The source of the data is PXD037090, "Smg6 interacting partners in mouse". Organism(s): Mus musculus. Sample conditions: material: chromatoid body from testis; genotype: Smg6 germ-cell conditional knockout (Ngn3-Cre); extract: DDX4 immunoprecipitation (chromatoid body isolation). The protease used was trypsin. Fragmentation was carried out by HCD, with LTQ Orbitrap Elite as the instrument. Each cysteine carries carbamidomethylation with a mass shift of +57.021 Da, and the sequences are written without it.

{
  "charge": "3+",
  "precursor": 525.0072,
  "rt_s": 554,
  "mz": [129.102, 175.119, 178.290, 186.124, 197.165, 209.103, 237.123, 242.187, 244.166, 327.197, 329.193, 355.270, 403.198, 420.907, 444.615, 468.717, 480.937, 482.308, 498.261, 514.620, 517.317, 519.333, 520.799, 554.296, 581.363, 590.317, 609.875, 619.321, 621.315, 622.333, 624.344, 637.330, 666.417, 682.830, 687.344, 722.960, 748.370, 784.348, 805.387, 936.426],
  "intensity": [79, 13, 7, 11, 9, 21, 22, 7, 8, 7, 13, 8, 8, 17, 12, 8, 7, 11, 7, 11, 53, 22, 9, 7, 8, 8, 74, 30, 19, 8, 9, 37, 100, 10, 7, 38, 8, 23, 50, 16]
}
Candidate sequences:
* KLIGKPLQPARPVR [almost certain, 99%]
PTMs: none; Molecular formula: C72H129N23O16; Error: +0.6 ppm; Intensity explained: 43%; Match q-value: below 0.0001; Protein match: Predicted gene 11837 (Gm11837, A0A9L6KDP1); Residues: 5-18; Measured neutral mass: 1572.000 Da; Residues whose order the peaks leave open: P6-R11, P12-V13
Peak identities:
  175.12 y1
  186.12 y3^2
  242.19 b2
  355.27 b3
  444.62 y12^3
  482.31 y13^3
  517.32 y9^2
  519.33 prec-17^3
  581.36 y10^2
  609.88 y11^2
  666.42 y12^2
  722.96 y13^2
Likely interfering peptide: AHSVEIMGESCKPK, 3+, precursor 524.92. Ions: b2 209.10, y2 244.17, y5 619.32, b6 637.33, y6 748.37, y7 805.39, y8 936.43